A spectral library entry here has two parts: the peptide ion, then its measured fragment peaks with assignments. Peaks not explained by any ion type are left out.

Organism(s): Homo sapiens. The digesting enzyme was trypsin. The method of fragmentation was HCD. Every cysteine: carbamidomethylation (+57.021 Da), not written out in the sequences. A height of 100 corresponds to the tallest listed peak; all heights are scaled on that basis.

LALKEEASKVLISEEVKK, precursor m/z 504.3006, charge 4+
- peak 129.102 100 y(1)-H2O+
- peak 130.086 7 y(1)-NH3+
- peak 147.113 13 y(1)+
- peak 157.133 33 a(2)+
- peak 185.128 19 b(2)+
- peak 185.164 4 internal VL-CO
- peak 201.123 4 internal IS
- peak 213.160 4 internal VL
- peak 216.134 6 internal SK
- peak 217.081 8 internal SE
- peak 228.170 7 internal KV
- peak 242.186 7 internal LK
- peak 243.157 5 y(4)-H2O++
- peak 257.196 5 y(2)-H2O+
- peak 275.207 16 y(2)+
- peak 346.123 15 internal SEE
- peak 374.275 10 y(3)+
- peak 445.191 7 internal SEEV
- peak 485.310 6 y(4)-H2O+
- peak 526.311 5 b(10)-H2O++
- peak 535.315 8 b(10)++
- peak 577.859 8 y(10)-H2O++
- peak 591.856 5 b(11)++
- peak 632.360 8 y(5)+
- peak 701.381 4 y(6)-H2O+
- peak 719.392 38 y(6)+
- peak 786.436 9 y(14)-NH3++
- peak 794.941 9 y(14)++
- peak 832.476 17 y(7)+
- peak 858.985 4 y(15)++
- peak 859.488 6 y(15)++ 13C
- peak 945.559 14 y(8)+
- peak 1044.630 6 y(9)+
Estimated confidence: high

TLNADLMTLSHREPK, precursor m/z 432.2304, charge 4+
- peak 102.055 5 imm(E)
- peak 104.053 37 imm(M)
- peak 110.072 64 imm(H)
- peak 129.102 24 y(1)-H2O+
- peak 130.087 13 y(1)-NH3+
- peak 147.113 15 y(1)+
- peak 158.092 13 internal NA-CO
- peak 173.128 7 internal LS-CO
- peak 186.087 20 internal NA
- peak 187.144 100 a(2)+
- peak 197.128 8 b(2)-H2O+
- peak 201.123 7 internal LS
- peak 215.139 26 b(2)+
- peak 226.155 6 y(2)-H2O+
- peak 228.134 6 internal LN
- peak 244.165 29 y(2)+
- peak 301.113 10 internal NAD
- peak 329.181 11 b(3)+
- peak 333.686 6 y(5)++
- peak 355.196 8 y(3)-H2O+
- peak 368.197 8 y(6)-H2O++
- peak 377.204 18 y(6)++
- peak 400.219 6 b(4)+
- peak 475.265 9 y(8)-H2O++
- peak 484.270 42 y(8)++
- peak 510.243 6 internal SHRE
- peak 515.246 13 b(5)+
- peak 529.309 8 y(4)+
- peak 540.785 7 y(9)-H2O++
- peak 549.791 18 y(9)++
- peak 606.333 6 y(10)++
- peak 666.371 12 y(5)+
- peak 753.400 41 y(6)+
- peak 866.479 7 y(7)+
Estimated confidence: high

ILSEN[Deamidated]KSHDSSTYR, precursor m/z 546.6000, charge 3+
- peak 110.072 2 imm(H)
- peak 175.120 5 y(1)+
- peak 199.182 41 a(2)+
- peak 217.084 2 internal SE
- peak 227.177 5 b(2)+
- peak 244.130 3 internal N[Deamidated]K
- peak 245.078 16 internal EN[Deamidated]
- peak 338.184 4 y(2)+
- peak 540.764 16 y(9)++
- peak 598.277 18 y(10)++
- peak 613.302 14 y(5)+
- peak 653.791 5 y(11)-H2O++
- peak 662.795 4 y(11)++
- peak 697.303 5 y(12)-H2O++
- peak 706.314 100 y(12)++
- peak 728.325 5 y(6)+
- peak 754.344 4 y(13)-NH3++
- peak 762.854 36 y(13)++
- peak 865.392 12 y(7)+
- peak 952.421 18 y(8)+
Estimated confidence: high